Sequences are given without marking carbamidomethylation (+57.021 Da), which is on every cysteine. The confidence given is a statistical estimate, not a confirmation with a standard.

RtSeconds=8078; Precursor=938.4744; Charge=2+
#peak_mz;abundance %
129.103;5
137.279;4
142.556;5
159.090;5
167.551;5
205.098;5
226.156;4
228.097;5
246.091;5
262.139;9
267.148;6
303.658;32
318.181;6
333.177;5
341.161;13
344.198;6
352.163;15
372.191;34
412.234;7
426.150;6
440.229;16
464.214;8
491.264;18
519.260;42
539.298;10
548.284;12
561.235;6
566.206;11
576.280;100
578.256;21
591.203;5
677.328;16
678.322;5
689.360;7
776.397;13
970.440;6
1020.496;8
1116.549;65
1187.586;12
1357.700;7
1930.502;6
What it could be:
1. (-17.03)-QIFFGLAPGWVVNMADK | 99%
Modified residues: cyclisation to pyroglutamate on the N-terminus | Molecular formula: C90H130N20O22S | Precursor mass error: -2.5 ppm | Share of listed intensity explained: 80% | Cleavages seen: 11 of 16 | Protein: Large ribosomal subunit protein uL15m (MRPL15, Q9P015) | Position in protein: 264-280 | Precursor neutral mass: 1874.934 Da
Explained peaks: y1-H2O = 129.10 | immonium W = 159.09 | internal FG = 205.10 | internal NM = 246.09 | y2 = 262.14 | internal FGL = 318.18 | y3 = 333.18 | internal PGW = 341.16 | a3 = 344.20 | internal FFG = 352.16 | b3 = 372.19 | internal PGWV = 440.23 | y4 = 464.21 | a4 = 491.26 | b4 = 519.26 | internal PGWVV = 539.30 | a5 = 548.28 | y5-NH3 = 561.24 | b5 = 576.28 | y5 = 578.26 | y6 = 677.33 | b6 = 689.36 | y7 = 776.40 | y10 = 1116.55 | y11 = 1187.59 | y13 = 1357.70

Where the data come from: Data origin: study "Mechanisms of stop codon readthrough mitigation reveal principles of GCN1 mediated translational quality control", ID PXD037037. The study covers Caenorhabditis elegans and Homo sapiens. Enzyme used for proteolysis: trypsin. Fragmentation by HCD; spectra measured on Q Exactive HF.